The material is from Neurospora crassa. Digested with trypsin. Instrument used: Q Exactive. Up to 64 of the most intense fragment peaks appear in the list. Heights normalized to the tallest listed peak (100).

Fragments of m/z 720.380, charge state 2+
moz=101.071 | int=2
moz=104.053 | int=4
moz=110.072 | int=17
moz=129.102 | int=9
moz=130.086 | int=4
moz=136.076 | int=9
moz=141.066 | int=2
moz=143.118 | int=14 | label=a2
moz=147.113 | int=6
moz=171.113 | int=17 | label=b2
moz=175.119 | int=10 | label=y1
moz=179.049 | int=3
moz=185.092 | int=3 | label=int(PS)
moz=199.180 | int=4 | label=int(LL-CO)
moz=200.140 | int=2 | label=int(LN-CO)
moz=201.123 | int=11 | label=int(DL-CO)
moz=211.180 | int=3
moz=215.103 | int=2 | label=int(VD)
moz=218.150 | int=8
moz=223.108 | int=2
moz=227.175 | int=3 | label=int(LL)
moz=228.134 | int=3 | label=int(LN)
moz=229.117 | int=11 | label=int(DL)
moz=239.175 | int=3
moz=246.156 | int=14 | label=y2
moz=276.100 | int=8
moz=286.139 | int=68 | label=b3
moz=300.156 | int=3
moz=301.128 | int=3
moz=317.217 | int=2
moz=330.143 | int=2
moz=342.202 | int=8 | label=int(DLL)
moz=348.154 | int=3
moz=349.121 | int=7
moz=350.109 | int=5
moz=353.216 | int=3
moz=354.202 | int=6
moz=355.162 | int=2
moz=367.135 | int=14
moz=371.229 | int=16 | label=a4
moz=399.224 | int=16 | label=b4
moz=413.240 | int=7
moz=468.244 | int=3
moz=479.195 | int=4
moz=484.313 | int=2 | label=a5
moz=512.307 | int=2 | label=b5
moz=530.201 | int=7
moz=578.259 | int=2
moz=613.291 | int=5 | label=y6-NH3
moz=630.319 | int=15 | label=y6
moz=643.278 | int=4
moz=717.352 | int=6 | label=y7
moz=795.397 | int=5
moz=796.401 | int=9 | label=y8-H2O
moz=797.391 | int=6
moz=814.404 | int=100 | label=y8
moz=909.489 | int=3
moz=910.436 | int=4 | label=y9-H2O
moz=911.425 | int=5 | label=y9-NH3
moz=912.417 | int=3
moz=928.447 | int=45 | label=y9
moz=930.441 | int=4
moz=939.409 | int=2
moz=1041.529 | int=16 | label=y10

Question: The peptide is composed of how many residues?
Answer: Peptide length = 14 residues.

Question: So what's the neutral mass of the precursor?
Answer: It is 1438.745 Da, since (m/z − 1.00728) × 2 gives that value.

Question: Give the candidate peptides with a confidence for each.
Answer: {"AVDLLNPSPASEAR": "99%"}

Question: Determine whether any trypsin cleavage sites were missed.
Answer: None.

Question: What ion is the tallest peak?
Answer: For m/z 814.404, the assignment is y8: the last 8 residues (PSPASEAR), charge 1+.